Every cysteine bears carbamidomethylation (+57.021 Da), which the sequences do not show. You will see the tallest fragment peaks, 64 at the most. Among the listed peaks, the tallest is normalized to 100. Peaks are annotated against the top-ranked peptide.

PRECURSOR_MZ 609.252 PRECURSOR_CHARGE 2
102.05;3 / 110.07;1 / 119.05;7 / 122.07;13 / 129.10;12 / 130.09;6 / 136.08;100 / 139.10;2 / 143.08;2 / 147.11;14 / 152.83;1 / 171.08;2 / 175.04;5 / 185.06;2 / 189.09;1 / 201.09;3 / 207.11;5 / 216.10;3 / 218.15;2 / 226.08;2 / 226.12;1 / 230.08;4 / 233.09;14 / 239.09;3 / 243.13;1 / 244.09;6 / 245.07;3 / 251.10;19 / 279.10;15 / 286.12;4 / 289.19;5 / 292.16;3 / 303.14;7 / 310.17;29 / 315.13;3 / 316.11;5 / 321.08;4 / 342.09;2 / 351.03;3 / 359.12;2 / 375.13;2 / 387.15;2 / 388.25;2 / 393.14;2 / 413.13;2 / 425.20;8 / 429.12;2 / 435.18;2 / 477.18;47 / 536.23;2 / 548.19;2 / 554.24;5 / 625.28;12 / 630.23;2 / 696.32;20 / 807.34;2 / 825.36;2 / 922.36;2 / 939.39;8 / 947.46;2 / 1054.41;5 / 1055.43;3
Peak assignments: 147.11 (y1 +K); 310.17 (y2 +Y); 425.20 (y3 +D); 554.24 (y4 +E); 625.28 (y5 +A); 696.32 (y6 +A); 825.36 (y7 +E); 279.10 (b2 +YD); 393.14 (b3 +N); 129.10 (y1-H2O); 130.09 (y1-NH3); 292.16 (y2-H2O); 536.23 (y4-H2O); 807.34 (y7-H2O); 375.13 (b3-H2O); 251.10 (a2); 143.08 (internal AA); 201.09 (internal EA); 216.10 (internal NE-CO); 226.08 (internal NE-H2O); 230.08 (internal DN); 244.09 (internal NE); 245.07 (internal ED); 315.13 (internal NEA); 316.11 (internal AED); 359.12 (internal DNE); 387.15 (internal AAED); 102.05 (imm. E); 136.08 (imm. Y)
Top hit: YDNEAAEDYK
Probability: 99%
Could also be: n/a
Modifications: none
Formula: C52H72N12O22
Explained intensity: 64%
Bonds covered: 8 of 9
Protein: GTPase-activating protein (DASC09_027730, A0AAV5QKQ3)

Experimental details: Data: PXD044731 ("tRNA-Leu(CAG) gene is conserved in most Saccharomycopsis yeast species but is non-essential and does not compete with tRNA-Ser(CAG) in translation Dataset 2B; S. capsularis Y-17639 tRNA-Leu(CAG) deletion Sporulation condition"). The sample analysed here came from Saccharomycopsis capsularis. Conditions of this sample: strain: NRRL Y-17639; genotype: tRNA-Leu(CAG) deletion; material: cells; treatment: sporulation condition; medium: YM agar; time: 24 days at 25 °C. The digest was prepared with trypsin. Instrument for these spectra: Q Exactive. Note that fragments of known charge are reported as if singly charged.